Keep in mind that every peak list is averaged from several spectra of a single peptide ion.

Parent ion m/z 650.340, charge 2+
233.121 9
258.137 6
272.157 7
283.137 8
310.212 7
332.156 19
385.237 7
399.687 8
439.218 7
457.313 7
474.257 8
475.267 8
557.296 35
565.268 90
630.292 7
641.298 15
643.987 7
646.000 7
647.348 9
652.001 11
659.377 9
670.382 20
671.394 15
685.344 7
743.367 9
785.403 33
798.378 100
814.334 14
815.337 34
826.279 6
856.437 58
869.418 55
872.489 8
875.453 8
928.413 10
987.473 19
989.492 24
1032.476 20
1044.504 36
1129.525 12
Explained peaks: 557.296 is y5; 670.382 is y6; 785.403 is y7; 856.437 is y8; 987.473 is y9; 1044.504 is y10; 630.292 is b7; 743.367 is b8; 671.394 is y6 iso1
Suggested sequence: AALGMADLPGVER
Reliability: very high
PTMs: none; Formula: C55H94N16O18S; Explained intensity: 30%; Cleavages seen: 6 of 12; Order not fixed by the main ion series: A1-L3, P9-R13

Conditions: The sample is from Zea mays. Fragmentation: CID.